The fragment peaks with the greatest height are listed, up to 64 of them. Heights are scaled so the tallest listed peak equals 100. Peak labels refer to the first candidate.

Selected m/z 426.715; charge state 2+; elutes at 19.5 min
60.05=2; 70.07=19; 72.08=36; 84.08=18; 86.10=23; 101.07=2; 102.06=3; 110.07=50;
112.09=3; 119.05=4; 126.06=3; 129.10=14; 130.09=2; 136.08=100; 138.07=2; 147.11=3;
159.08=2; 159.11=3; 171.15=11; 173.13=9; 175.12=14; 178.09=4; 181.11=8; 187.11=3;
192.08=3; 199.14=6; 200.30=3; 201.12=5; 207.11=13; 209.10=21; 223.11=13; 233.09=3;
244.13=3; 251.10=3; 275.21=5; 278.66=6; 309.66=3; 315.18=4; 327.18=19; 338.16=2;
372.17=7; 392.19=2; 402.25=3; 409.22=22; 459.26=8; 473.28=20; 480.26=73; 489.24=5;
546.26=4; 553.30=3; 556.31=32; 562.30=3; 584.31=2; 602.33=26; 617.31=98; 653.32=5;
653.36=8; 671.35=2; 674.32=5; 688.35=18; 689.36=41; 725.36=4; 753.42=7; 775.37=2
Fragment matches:
60.05: immonium S
72.08: immonium V
101.07: immonium Q
102.06: immonium E
112.09: immonium R-NH3
136.08: immonium Y
175.12: y1
223.11: a2
233.09: b2-H2O
251.10: b2
402.25: y3
473.28: y4
584.31: y5-H2O
602.33: y5
671.35: y6-H2O
689.36: y6
Candidates, best first:
1) YSEAQVR	99%
Modifications: none
Calculated mass: 851.4137 Da
Intensity explained: 32%
Cleavages seen: 5 of 6
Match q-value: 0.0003
Source protein: Tetratricopeptide repeat protein (FUT82_15070, A0A0B7GWD4)
Protein positions: 222-228
Neutral mass: 851.415 Da
Order taken from the database: Q5-V6
Probably co-isolated: YAHAFSR, 2+, precursor 426.21. Ions: b3 372.17, y3 409.22, y4 480.26, y5 617.31, y6 688.35

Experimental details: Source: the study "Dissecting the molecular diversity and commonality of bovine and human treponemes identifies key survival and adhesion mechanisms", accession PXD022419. The sample: organism: Treponema phagedenis; material: cell pellet. Cleavage enzyme: trypsin. MS used: Q Exactive.